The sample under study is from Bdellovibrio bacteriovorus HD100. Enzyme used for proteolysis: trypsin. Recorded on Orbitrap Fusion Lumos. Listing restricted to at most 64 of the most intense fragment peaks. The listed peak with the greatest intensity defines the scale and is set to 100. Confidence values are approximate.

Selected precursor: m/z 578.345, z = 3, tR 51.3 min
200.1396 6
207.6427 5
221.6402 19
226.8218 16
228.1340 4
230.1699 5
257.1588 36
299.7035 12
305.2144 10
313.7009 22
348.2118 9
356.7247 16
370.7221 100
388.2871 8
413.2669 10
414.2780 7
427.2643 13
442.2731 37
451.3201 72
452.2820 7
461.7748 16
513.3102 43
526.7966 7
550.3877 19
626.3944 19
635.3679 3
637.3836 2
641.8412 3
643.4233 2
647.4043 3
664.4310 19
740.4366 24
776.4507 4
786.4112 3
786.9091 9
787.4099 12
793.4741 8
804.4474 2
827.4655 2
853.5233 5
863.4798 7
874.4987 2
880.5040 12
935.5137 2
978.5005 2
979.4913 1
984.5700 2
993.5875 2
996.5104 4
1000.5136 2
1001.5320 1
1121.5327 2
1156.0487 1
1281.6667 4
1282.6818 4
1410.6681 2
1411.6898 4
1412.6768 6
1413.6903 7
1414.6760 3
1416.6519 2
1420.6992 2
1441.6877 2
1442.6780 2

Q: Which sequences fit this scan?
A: [TMTpro]-HALNISENVK[TMTpro] (0.99)

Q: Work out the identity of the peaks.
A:
- b(4) 2+, 370.7221
- y(1), 451.3201
- b(2), 513.3102
- b(1), 442.2731
- b(2) 2+, 257.1588
- b(4), 740.4366
- b(3) 2+, 313.7009
- y(2), 550.3877
- b(1) 2+, 221.6402
- b(3), 626.3944
- y(3), 664.4310
- b(6)-H2O 2+, 461.7748
- b(5) 2+, 427.2643
- y(5), 880.5040
- intact tag, 305.2144
- y(4), 793.4741
- a(1), 414.2780
- y(5)-NH3, 863.4798
- internal LN-CO, 200.1396
- b(5), 853.5233
- y(4)-NH3, 776.4507
- internal LN, 228.1340
- y(3)-NH3, 647.4043
- y(6), 993.5875

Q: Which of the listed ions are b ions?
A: b1, b2, b3, b4 and b5.

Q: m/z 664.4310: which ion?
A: The ion at m/z 664.4310 is y(3), corresponding to the last 3 residues (NVK), charge 1+.

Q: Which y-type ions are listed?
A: y1, y2, y3, y4, y5 and y6.

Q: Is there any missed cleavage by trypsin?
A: Zero missed sites.